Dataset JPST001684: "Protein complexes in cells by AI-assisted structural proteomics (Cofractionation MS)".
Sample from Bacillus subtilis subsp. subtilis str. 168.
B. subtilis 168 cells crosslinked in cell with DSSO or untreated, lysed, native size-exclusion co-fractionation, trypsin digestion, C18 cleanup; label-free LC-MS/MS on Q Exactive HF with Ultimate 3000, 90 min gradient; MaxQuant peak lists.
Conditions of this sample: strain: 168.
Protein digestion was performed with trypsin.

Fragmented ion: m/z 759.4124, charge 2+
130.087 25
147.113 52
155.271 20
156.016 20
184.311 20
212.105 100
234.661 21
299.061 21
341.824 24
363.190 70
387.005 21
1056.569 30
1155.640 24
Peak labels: 130.087 = y1-NH3, 147.113 = y1, 363.190 = y3, 1056.569 = b9, 1155.640 = b10
Possible identities:
  RKLEEELSAVSEK, 0.90
Calculated monoisotopic mass: 1516.8097 Da
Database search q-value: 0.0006
Precursor neutral mass: 1516.810 Da
Order not shown by the fragments: R1-A9, S11-E12